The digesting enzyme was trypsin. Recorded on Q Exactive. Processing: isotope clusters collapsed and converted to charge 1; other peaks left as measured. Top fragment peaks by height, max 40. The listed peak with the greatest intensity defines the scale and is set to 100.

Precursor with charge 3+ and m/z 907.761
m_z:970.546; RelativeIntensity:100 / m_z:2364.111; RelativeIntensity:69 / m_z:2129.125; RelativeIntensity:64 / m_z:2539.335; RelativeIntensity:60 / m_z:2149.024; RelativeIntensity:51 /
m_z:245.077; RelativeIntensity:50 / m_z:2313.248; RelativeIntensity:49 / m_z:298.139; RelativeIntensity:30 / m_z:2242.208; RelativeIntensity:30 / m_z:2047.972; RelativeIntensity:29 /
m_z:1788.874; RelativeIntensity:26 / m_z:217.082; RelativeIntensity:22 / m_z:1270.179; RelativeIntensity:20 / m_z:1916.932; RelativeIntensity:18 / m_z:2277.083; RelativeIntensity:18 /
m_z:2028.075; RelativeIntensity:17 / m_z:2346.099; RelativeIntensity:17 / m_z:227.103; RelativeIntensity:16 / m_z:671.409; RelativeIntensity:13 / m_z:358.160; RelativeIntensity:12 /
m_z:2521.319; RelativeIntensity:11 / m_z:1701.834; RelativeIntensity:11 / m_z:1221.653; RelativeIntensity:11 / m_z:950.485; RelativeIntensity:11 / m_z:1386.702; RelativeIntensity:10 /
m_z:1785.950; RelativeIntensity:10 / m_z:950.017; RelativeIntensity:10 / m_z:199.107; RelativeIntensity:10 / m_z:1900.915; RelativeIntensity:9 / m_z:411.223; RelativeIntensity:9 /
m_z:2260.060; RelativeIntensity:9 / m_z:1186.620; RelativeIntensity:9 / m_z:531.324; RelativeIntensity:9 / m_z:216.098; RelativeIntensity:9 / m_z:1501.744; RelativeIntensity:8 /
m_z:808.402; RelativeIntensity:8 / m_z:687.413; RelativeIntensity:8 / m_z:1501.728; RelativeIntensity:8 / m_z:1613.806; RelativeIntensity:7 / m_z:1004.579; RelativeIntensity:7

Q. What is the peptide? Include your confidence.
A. DEISQTMQSSLDEATDPWGVKVER
Confidence: 99%
Could also be: n/a

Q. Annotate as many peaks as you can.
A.
| m/z | ion |
|---|---|
| 531.324 | y4 |
| 687.413 | y6 |
| 970.546 | y8 |
| 1186.620 | y10 |
| 1386.702 | y12 |
| 1501.728 | y13 |
| 1701.834 | y15 |
| 1788.874 | y16 |
| 1916.932 | y17 |
| 2047.972 | y18 |
| 2149.024 | y19 |
| 2277.083 | y20 |
| 2364.111 | y21 |
| 245.077 | b2 |
| 358.160 | b3 |
| 2260.060 | y20-NH3 |
| 2346.099 | y21-H2O |
| 217.082 | a2 |
| 216.098 | internal SQ |

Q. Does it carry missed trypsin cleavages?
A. 1, located after K21.

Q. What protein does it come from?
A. Band 7 domain-containing protein (NEMVEDRAFT_v1g164373, A7RZ15), residues 167 to 190.